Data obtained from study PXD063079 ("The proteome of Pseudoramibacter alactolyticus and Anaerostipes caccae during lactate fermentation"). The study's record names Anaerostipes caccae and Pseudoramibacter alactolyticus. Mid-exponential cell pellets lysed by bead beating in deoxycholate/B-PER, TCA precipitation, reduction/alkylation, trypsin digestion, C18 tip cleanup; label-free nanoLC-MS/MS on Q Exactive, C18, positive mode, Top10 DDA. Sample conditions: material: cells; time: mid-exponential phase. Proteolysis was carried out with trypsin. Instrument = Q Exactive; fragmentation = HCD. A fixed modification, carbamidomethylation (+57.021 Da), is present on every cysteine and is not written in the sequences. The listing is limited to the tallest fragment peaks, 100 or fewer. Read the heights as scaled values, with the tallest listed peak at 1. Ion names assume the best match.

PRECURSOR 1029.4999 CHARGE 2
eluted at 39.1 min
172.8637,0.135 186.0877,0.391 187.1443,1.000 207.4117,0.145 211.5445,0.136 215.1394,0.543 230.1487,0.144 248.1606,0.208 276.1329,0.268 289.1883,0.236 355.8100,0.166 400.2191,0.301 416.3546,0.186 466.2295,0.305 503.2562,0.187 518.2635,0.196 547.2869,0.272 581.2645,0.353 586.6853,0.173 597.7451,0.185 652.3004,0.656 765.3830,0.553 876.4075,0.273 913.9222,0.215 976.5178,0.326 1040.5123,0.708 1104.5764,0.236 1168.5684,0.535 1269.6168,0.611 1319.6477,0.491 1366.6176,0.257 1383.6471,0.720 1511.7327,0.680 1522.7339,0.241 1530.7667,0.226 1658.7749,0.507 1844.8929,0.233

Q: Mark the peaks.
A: 248.1606 -> y2, 466.2295 -> y4, 581.2645 -> y5, 652.3004 -> y6, 765.3830 -> y7, 1040.5123 -> y9, 1168.5684 -> y10, 1269.6168 -> y11, 1383.6471 -> y12, 1511.7327 -> y13, 1658.7749 -> y14, 215.1394 -> b2, 400.2191 -> b4, 547.2869 -> b5, 230.1487 -> y2-H2O, 876.4075 -> y8-NH3, 976.5178 -> y9-CH4SO, 1104.5764 -> y10-CH4SO, 1366.6176 -> y12-NH3, 913.9222 -> y16-NH3++, 187.1443 -> a2, 186.0877 -> internal-GQ, 276.1329 -> internal-QF

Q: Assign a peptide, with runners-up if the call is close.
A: TIGQFQNTQFQLADM(+15.99)ATK, probability 99%

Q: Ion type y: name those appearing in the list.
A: y2, y4, y5, y6, y7, y9, y10, y11, y12, y13 and y14.